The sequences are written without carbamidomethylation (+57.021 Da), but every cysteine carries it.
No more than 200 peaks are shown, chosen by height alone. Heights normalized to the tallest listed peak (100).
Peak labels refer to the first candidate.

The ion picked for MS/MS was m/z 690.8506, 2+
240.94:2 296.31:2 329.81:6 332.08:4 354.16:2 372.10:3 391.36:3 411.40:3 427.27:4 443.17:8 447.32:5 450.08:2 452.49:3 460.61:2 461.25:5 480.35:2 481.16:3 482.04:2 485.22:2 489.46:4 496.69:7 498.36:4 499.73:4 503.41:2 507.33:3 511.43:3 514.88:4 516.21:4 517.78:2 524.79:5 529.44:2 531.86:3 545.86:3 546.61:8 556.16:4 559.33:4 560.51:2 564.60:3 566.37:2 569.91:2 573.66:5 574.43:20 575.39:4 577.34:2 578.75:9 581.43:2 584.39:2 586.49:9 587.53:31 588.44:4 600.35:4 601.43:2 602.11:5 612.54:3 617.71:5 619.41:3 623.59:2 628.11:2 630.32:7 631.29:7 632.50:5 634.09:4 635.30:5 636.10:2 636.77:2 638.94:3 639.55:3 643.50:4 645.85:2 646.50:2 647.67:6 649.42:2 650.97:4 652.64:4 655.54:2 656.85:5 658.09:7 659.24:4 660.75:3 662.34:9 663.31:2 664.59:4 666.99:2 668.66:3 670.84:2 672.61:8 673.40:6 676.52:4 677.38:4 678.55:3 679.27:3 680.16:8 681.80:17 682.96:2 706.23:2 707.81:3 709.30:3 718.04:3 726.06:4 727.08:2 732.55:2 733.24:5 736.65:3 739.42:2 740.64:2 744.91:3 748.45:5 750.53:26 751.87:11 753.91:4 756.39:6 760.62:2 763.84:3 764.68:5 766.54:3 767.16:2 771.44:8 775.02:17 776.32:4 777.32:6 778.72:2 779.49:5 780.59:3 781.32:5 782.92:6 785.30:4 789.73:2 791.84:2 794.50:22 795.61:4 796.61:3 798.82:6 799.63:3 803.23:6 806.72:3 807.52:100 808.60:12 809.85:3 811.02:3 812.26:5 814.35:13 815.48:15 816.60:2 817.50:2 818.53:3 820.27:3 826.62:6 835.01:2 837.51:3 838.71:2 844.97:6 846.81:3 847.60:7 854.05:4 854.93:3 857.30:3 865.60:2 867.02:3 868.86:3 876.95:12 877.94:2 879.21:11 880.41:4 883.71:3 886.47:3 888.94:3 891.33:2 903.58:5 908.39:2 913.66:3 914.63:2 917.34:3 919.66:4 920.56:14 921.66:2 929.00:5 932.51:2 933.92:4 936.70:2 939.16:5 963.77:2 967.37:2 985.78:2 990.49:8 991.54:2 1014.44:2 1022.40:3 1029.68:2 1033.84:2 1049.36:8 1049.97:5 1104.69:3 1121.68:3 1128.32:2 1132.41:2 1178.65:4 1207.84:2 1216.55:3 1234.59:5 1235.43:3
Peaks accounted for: 807.52 [y7]; 587.53 [y5]; 750.53 [y6]; 794.50 [b7]; 574.43 [b5]; 681.80 [precursor-H2O++]; 920.56 [y8]; 808.60 [y7 isotope]; 443.17 [b4-H2O]; 990.49 [b9]; 1234.59 [b11]; 461.25 [b4]; 795.61 [b7 isotope]; 1178.65 [y10]; 588.44 [y5 isotope]; 575.39 [b5 isotope]; 391.36 [y3]; 1121.68 [b10]; 1235.43 [b11 isotope]; 921.66 [y8 isotope]; 991.54 [b9 isotope]
Best hit: MAEEIGYPVMLK, 0.99
Modified residues: none
Molecular formula: C62H101N13O18S2
Intensity explained: 30%
Order not fixed by the main ion series: M1-A2, P8-V9

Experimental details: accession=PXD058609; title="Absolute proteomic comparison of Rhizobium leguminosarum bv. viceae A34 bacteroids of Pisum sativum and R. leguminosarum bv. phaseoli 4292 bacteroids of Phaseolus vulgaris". The sample: material: root nodule bacteroids. Proteolysis was carried out with trypsin. How were the spectra acquired? On LTQ Orbitrap, using CID. Fragment masses are of low resolution, good to about 0.5 m/z.